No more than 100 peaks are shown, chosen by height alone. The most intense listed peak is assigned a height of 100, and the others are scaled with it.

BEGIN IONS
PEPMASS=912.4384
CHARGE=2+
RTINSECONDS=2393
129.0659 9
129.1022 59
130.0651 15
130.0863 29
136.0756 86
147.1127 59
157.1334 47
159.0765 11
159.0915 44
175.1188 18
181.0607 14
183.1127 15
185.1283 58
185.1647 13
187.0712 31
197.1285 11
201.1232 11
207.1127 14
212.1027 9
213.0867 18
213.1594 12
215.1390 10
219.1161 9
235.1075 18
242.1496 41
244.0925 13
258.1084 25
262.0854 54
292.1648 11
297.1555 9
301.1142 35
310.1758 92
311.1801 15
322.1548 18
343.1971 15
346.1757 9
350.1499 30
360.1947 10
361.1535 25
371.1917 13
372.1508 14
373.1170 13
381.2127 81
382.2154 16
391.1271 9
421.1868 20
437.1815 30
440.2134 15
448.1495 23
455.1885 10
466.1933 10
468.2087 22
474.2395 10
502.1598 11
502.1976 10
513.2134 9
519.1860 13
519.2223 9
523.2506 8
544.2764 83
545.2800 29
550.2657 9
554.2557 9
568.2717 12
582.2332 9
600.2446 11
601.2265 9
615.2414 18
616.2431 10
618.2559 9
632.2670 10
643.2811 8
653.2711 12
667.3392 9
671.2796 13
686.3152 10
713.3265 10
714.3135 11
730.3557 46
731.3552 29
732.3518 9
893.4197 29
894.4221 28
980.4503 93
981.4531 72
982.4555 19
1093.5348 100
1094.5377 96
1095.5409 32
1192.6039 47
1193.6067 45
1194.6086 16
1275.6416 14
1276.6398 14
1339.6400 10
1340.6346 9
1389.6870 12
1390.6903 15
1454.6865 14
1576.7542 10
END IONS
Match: IAGENM[Oxidation]VLSYWYAYK
Posterior probability: 99%
Alternatives: none in contention
Molecular formula: C86H122N18O24S; Calculated monoisotopic mass: 1822.8600 Da; Share of listed intensity explained: 87%; Cleavages seen: 13 of 14; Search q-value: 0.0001
Peak identities:
1093.53  y8
1094.54  y8 isotope
980.45  y7
310.18  y2
136.08  imm Y
544.28  y4
381.21  y3
981.45  y7 isotope
129.10  y1-H2O
147.11  y1
185.13  b2
262.09  int NM[Oxidation]
157.13  a2
1192.60  y9
730.36  y5
1193.61  y9 isotope
159.09  imm W
242.15  b3
301.11  int GEN
1095.54  y8 2nd isotope
187.07  int GE
350.15  int YW
437.18  int SYW
545.28  y4 isotope
130.09  y1-NH3
731.36  y5 isotope
893.42  y6
894.42  y6 isotope
361.15  int NM[Oxidation]V
258.11  int AGE
448.15  int GENM[Oxidation]
468.21  b5-NH3
421.19  int WYA
982.46  y7 2nd isotope
615.24  b6-NH3
235.11  int YA
322.15  int YW-CO
382.22  y3 isotope
1194.61  y9 2nd isotope
183.11  int LS-H2O
311.18  y2 isotope
1390.69  y11-CH4SO isotope
343.20  a4
1276.64  y10-CH4SO isotope
1275.64  y10-CH4SO
372.15  int AGEN
207.11  int YA-CO
185.16  int VL-CO
373.12  int ENM[Oxidation]-H2O
244.09  int EN
371.19  b4
213.16  int VL
568.27  b6-CH4SO
1389.69  y11-CH4SO
600.24  int SYWY
292.16  y2-H2O
159.08  int GE-CO
201.12  int LS
714.31  b7-NH3
713.33  b7-H2O
616.24  b6-NH3 isotope
632.27  b6
1339.64  y10
360.19  int M[Oxidation]VL
474.24  int NM[Oxidation]VL
550.27  int LSYW
1340.63  y10 isotope
667.34  b7-CH4SO
391.13  int ENM[Oxidation]
129.07  int AG
513.21  int YWY
732.35  y5 2nd isotope

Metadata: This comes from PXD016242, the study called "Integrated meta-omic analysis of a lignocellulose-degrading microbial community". Recorded for this sample: organism: SEM1b microbial consortium (Ruminiclostridium thermocellum, Coprothermobacter proteolyticus, Methanothermobacter thermautotrophicus and others); material: cells from culture; medium: spruce cellulose medium; time: 13 h. The proteins had been digested by trypsin. Fragmentation by HCD; spectra measured on Q Exactive.